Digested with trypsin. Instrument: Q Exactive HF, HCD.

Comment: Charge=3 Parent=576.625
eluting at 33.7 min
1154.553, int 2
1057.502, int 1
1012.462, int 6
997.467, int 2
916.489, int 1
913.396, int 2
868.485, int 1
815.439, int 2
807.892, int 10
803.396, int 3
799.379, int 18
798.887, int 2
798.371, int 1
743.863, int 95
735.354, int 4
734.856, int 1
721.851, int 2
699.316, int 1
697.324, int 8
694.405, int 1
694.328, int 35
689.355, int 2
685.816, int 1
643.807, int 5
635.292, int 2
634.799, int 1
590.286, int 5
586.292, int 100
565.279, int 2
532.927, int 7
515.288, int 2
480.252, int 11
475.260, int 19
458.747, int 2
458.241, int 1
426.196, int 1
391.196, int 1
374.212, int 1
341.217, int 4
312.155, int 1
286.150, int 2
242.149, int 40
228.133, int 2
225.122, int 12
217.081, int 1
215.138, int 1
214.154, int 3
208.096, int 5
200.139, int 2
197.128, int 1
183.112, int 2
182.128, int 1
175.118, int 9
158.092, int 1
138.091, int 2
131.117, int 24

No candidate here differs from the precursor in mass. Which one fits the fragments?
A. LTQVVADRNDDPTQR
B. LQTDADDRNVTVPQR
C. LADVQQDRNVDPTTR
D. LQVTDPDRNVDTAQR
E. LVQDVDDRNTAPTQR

D

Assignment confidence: very strong, 99%
Ion assignments: y1+ = 175.118, y3+ = 374.212, y4+ = 475.260, y5+ = 590.286, y6+ = 689.355, y7+ = 803.396, y8++ = 480.252, y10++ = 586.292, y11++ = 643.807, y12++ = 694.328, y13++ = 743.863, y14++ = 807.892, b2+ = 242.149, b3+ = 341.217, y1-NH3+ = 158.092, y2-NH3+ = 286.150, y9-NH3+ = 1057.502, y10-NH3+ = 1154.553, y11-H2O++ = 634.799, y11-NH3++ = 635.292, y12-NH3++ = 685.816, y13-H2O++ = 734.856, y13-NH3++ = 735.354, y14-H2O++ = 798.887, y14-NH3++ = 799.379, b2-NH3+ = 225.122, a2+ = 214.154, internal QV-CO = 200.139, internal TD = 217.081, internal QV = 228.133, internal PDRNVD = 697.324